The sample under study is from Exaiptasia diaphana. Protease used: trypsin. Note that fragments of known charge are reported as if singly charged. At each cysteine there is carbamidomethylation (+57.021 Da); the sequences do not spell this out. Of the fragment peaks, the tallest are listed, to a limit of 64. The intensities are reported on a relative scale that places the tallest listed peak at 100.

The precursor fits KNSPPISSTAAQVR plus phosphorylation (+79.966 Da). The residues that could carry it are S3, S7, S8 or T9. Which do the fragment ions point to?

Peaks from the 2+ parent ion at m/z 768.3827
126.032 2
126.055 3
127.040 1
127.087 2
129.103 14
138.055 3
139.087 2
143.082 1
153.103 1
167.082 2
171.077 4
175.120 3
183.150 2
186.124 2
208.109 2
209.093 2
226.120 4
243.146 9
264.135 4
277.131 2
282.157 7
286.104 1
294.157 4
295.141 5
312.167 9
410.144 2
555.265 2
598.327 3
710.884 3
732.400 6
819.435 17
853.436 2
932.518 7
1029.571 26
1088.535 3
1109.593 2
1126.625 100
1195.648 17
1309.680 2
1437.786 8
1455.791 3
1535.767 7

The modification is located at S3, i.e. KNS[+79.9663]PPISSTAAQVR. S3 fits y8 at 819.435, y10 at 1029.571 and y11 at 1126.625; the alternative, S7, fails to. Take y8 at 819.435, y10 at 1029.571 and y11 at 1126.625: this evidence fits S3 and not S8. A fit to y8 at 819.435, y10 at 1029.571 and y11 at 1126.625 is obtained with S3 and not with T9.

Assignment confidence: high
Annotated peaks: 143.082 is internal AA, 175.120 is y1, 226.120 is b2-17, 243.146 is b2, 312.167 is b3-98, 410.144 is b3, 598.327 is y12-98^2, 732.400 is y7, 819.435 is y8, 932.518 is y9, 1029.571 is y10, 1109.593 is y11-17, 1126.625 is y11, 1195.648 is y12-98, 1309.680 is y13-98, 1535.767 is p